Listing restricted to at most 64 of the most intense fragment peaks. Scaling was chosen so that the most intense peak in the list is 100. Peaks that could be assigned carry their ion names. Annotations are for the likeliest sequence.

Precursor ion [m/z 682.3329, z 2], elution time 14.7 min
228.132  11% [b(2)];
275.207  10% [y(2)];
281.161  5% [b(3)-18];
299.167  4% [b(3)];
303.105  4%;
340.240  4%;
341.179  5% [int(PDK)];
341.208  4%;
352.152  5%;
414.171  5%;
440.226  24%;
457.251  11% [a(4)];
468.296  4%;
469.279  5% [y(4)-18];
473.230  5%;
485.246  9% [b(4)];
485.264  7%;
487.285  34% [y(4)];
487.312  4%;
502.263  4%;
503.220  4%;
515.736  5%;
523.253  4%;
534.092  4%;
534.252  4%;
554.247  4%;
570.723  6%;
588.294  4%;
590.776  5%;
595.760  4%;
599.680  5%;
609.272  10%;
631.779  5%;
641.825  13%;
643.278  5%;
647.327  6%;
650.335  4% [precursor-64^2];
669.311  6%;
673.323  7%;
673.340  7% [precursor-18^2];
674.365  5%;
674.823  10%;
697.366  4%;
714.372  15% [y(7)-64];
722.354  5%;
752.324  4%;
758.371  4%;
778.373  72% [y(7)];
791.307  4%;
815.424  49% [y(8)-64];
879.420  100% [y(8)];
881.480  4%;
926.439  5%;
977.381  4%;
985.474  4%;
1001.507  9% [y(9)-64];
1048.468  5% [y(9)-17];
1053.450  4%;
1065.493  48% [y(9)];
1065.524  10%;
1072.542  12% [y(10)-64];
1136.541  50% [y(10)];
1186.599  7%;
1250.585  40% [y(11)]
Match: INAWTGSM(ox)PDKK 99%
Molecular formula: C59H94N16O19S
Matched intensity: 68%
Bonds covered: 7 of 11
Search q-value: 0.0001
Protein match: Ependymin-1-like (epd, A0A8D0ARR3)
Observed mass: 1362.651 Da

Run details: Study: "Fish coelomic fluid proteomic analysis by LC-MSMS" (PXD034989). Enzymatic digestion was performed using trypsin. Note that the instrument was timsTOF Pro.